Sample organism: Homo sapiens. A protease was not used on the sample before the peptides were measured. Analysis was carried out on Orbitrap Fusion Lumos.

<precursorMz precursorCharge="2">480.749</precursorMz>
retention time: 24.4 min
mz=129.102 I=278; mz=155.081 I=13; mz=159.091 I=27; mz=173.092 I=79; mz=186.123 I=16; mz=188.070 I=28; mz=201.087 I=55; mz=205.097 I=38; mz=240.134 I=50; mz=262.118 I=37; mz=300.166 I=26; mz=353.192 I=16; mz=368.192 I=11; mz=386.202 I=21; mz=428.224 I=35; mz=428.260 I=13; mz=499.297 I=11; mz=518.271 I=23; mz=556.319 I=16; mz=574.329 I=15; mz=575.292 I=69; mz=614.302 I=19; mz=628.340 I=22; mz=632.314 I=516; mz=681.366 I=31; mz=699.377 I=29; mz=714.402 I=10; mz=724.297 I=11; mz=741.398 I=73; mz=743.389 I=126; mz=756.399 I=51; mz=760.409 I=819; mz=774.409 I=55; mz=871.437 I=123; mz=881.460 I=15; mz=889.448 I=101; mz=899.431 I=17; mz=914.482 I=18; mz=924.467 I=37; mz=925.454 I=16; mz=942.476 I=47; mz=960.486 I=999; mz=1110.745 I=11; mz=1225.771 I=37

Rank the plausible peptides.
AEKGGGKAGW (very strong)

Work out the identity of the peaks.
Imm-W	159.091
a2	173.092
internal-KG	186.123
b2	201.087
y1	205.097
y2	262.118
internal-KGGG	300.166
b4-H2O	368.192
b4	386.202
y5	518.271
y6	575.292
b7	628.340
y7	632.314
b8-H2O	681.366
b8	699.377
y8-NH3	743.389
b9	756.399
y8	760.409
y9-H2O	871.437
y9	889.448
parent	960.486

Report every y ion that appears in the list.
y1, y2, y5, y6, y7, y8 and y9.

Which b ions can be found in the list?
b2, b4, b7, b8 and b9.

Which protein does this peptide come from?
Protein Jumonji (JARID2, Q92833), residues 542 to 551.

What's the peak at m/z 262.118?
The peak at m/z 262.118 is assigned to y2, which represents the last 2 residues (GW), charge 1+.